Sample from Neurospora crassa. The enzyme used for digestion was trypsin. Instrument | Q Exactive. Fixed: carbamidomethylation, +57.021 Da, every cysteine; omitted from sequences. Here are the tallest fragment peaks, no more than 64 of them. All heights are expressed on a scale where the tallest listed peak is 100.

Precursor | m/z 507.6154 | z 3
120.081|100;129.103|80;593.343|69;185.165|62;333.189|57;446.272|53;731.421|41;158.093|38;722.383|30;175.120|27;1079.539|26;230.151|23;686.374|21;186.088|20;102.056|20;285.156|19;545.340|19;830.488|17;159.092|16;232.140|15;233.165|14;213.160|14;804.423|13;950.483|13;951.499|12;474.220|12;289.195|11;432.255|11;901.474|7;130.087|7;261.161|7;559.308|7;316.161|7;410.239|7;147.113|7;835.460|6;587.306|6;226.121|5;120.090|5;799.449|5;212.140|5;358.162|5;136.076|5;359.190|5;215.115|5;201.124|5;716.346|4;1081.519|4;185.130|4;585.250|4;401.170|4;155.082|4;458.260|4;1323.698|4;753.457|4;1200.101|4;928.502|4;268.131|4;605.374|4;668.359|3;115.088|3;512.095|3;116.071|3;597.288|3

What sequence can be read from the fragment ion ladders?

The precursor has m/z 507.6154 and charge 3+, which gives a neutral mass of 1519.824 Da.

y series, read from the C-terminus, starting from water plus a proton (19.018):
y1 175.120: +156.102 = R
y2 232.140: +57.020 = G
y3 333.189: +101.049 = T
y4 446.272: +113.083 = L/I
y5 593.343: +147.071 = F
y6 722.383: +129.040 = E
y7 835.460: +113.077 = L/I
y8 950.483: +115.023 = D
y9 1079.539: +129.056 = E
From: last y ion; to: whole peptide (MH+); difference: 441.29 = unidentified residues

The b ladder begins at 1.007 (a proton) and is read from the N-terminus:
b2 213.160: +212.153 = perhaps L/I + V (order unknown)
b? 686.374: +473.214 = unidentified residues
b? 799.449: +113.075 = L/I
b? 928.502: +129.053 = E

b 213.160 plus y 1079.539 differs from the neutral mass plus two protons by 229.14 = perhaps K + T (order unknown)

Partial sequence: [212.153 Da][229.14 Da]EDLEFLTGR. L is written for L/I.

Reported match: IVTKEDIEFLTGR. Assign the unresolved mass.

IV weighs 212.152, for the gap of 212.153.
TK weighs 229.143, for the gap of 229.14.
Calculated mass 1519.825 Da; observed 1519.824 Da.

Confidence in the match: high, 99%
Interpreted peaks:
| m/z | ion |
|---|---|
| 102.056 | imm E |
| 120.081 | imm F |
| 158.093 | y1-NH3+ |
| 175.120 | y1+ |
| 185.165 | a2+ |
| 201.124 | int VT |
| 212.140 | int TK-H2O |
| 213.160 | b2+ |
| 215.115 | y2-NH3+ |
| 230.151 | int TK |
| 232.140 | y2+ |
| 233.165 | int FL-CO |
| 261.161 | int FL |
| 316.161 | y3-NH3+ |
| 333.189 | y3+ |
| 358.162 | int EDI |
| 359.190 | int TKE |
| 446.272 | y4+ |
| 458.260 | int VTKE |
| 474.220 | int TKED |
| 593.343 | y5+ |
| 668.359 | b6-H2O+ |
| 686.374 | b6+ |
| 722.383 | y6+ |
| 799.449 | b7+ |
| 835.460 | y7+ |
| 928.502 | b8+ |
| 950.483 | y8+ |
| 1079.539 | y9+ |